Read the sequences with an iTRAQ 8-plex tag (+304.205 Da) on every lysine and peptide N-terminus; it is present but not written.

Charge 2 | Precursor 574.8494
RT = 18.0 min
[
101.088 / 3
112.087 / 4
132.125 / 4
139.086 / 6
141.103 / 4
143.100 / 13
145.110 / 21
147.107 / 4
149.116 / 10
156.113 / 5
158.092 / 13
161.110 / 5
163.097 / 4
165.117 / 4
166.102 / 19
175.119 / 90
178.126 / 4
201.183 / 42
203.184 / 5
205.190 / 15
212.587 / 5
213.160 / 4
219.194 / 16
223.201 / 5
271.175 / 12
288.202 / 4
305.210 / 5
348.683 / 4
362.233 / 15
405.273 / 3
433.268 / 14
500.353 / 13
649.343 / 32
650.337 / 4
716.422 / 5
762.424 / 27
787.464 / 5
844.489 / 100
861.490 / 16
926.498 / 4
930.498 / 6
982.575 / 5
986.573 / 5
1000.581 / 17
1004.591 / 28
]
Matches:
1. GASEIVLR (99%)
Mods: only the fixed ones | Elemental formula: C43[13C]7H89N14[15N]O15 | Monoisotopic mass: 1147.6868 Da | Error: -2.2 ppm | Matched intensity: 41% | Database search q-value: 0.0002
What each peak is:
112.09 immonium R-NH3
158.09 y(1)-NH3
175.12 y(1)
271.18 y(2)-NH3
288.20 y(2)
305.21 whole tag
362.23 b(1)
405.27 a(2)
433.27 b(2)
500.35 y(4)
649.34 b(4)
716.42 y(6)
762.42 b(5)
787.46 y(7)
861.49 b(6)

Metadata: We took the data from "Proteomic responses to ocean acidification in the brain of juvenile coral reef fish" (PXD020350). The sample was prepared from Acanthochromis polyacanthus. The sample: material: whole brain; time: juvenile, 5 weeks old; extract: protein, tryptic peptides, SCX fractionated; mixed channels: control and elevated CO2 (short-term, long-term, inter-generational) for sensitive and tolerant parental phenotypes. Proteolytic enzyme: trypsin. The spectra were recorded on Q Exactive HF.